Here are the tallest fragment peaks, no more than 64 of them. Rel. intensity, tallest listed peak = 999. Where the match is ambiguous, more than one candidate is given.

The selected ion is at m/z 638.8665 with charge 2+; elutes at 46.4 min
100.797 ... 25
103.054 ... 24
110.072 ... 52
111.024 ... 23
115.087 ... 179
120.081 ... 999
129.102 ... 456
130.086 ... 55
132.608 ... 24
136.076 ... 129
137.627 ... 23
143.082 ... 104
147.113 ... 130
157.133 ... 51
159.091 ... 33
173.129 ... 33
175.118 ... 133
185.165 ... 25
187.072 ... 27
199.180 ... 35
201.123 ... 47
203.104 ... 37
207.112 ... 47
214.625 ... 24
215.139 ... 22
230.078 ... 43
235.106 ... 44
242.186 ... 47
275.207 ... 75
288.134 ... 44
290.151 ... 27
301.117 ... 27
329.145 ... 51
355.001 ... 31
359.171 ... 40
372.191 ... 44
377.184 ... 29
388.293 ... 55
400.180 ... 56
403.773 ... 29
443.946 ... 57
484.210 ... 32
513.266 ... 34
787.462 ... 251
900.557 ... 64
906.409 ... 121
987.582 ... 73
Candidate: AAFSLADNVLKK
Match confidence: 0.99
Close rivals: -
Precursor error: -0.2 ppm
Matched intensity: 74%
Backbone bonds with an ion: 7 of 11
From protein: Cell division protein FtsZ (ftsZ, A0A0B7GQU0)
Position in protein: 186-197
Observed mass: 1275.718 Da
Fragment annotation: a2 (115.087), imm(F) (120.081), y1-18 (129.102), y1-17 (130.086), b2 (143.082), y1 (147.113), SL-28 internal (173.129), AD internal (187.072), SL internal (201.123), FS-28 internal (207.112), DN internal (230.078), FS internal (235.106), LK internal (242.186), y2 (275.207), b3 (290.151), ADN internal (301.117), DNV internal (329.145), b4-18 (359.171), b4 (377.184), y3 (388.293), ADNV internal (400.180), y7 (787.462), y8 (900.557), y9 (987.582)

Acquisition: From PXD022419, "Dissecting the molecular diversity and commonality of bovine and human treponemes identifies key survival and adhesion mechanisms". Experimental condition: material: cell pellet. The proteins had been digested by trypsin. Mass spectrometer used: Q Exactive.